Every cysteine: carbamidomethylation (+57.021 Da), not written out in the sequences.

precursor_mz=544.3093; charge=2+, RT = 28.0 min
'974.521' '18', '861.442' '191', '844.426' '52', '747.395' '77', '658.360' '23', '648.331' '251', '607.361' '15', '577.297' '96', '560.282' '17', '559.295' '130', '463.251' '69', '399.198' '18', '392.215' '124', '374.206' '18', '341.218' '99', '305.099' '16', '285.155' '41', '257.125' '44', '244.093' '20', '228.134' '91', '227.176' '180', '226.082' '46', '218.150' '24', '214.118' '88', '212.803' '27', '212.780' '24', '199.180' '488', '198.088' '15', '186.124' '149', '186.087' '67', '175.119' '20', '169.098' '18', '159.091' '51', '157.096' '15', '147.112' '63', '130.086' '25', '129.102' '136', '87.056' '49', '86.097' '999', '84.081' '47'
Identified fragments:
84.08 → immonium K-NH3
86.10 → immonium L/I
87.06 → immonium N
129.10 → y1-H2O
130.09 → y1-NH3
147.11 → y1
186.09 → internal AN
186.12 → internal NV-CO
199.18 → a2
214.12 → internal NV
218.15 → y2
227.18 → b2
228.13 → internal LN
257.13 → internal ANA
285.16 → internal NVA
341.22 → b3
374.21 → y8++
392.22 → y4
399.20 → internal NVAN
463.25 → y5
577.30 → y6
607.36 → b6-H2O
648.33 → y7
747.40 → y8
861.44 → y9
974.52 → y10
Top hit: ILNVANASSAK
ID confidence: 0.99
Monoisotopic mass: 1086.6033 Da
Mass error: +0.7 ppm
Bond coverage: 9 of 10
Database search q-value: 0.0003
Measured neutral mass: 1086.604 Da
Residues whose order the peaks leave open: none

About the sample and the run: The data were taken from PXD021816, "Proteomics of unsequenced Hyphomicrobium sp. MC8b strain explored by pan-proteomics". The specimen is from Hyphomicrobium sp. MC8b. Cell pellets lysed in LDS buffer with bead beating; short SDS-PAGE, single gel band in-gel trypsin digestion; nanoLC C18 90-min gradient on Q Exactive HF, Top20 data-dependent HCD, label-free quantification. Sample details: strain: MC8b; material: cells; medium: mineral minimal medium; time: exponential phase; genome: PRJEB40967. The digestion used trypsin. MS/MS acquired on Q Exactive HF.